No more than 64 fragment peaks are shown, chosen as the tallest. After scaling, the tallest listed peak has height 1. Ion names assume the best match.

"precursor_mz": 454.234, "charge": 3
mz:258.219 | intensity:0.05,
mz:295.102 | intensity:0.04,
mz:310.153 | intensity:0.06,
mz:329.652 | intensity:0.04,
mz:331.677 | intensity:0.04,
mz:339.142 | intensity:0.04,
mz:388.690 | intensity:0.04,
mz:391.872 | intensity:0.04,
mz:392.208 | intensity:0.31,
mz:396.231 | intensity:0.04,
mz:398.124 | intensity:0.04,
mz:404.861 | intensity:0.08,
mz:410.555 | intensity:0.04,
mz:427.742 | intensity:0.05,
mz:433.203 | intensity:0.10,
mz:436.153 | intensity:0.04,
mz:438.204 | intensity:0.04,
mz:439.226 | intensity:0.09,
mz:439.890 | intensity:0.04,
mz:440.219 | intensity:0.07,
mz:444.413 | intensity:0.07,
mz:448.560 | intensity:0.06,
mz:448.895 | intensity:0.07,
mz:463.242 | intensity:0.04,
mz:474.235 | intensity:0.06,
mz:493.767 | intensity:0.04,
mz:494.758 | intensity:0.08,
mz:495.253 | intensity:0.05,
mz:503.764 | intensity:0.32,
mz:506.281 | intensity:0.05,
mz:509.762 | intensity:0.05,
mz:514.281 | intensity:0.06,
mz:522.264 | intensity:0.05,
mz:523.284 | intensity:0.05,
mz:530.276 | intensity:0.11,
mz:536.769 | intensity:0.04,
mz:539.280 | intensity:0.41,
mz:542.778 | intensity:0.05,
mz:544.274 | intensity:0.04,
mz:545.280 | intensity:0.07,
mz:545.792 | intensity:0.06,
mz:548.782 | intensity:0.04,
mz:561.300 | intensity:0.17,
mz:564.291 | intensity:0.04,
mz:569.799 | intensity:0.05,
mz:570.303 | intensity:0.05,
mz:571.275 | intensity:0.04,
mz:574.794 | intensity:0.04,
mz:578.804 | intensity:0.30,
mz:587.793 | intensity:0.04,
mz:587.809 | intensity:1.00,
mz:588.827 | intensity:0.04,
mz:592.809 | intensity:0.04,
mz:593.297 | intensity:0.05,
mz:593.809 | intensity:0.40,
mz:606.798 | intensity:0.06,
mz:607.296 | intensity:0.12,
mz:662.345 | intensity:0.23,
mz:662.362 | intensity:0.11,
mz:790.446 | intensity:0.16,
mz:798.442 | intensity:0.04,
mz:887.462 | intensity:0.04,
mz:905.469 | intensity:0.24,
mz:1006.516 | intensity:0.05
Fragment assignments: y3 = 433.203; y4 = 561.300; y5 = 662.345; y5^2 = 331.677; y6 = 790.446; y7 = 905.469; y8 = 1006.516; y8^2 = 503.764; y9^2 = 539.280; y10^2 = 587.809; y10^3 = 392.208; y4-NH3 = 544.274; y7-H2O = 887.462; y8-H2O^2 = 494.758; y8-NH3^2 = 495.253; y9-H2O^2 = 530.276; y10-H2O^2 = 578.804; prec-NH3^3 = 448.560; prec-NH3^3 M+1 = 448.895
Peptide matches: {"WPATDKTKREE": "almost certain"}
Modifications: none
Share of listed intensity explained: 59%
Bond coverage: 8 of 10
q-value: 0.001
From protein: Amelogenin, X isoform (Amelx, P63277)
Position in protein: 198-208
Measured neutral mass: 1359.680 Da

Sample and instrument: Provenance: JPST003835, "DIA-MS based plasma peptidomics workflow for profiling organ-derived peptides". The sample under study is from Mus musculus. Sample details: material: plasma; extract: endogenous peptide extract. The peptides were not produced by a protease digestion step. The instrument in this experiment was timsTOF HT.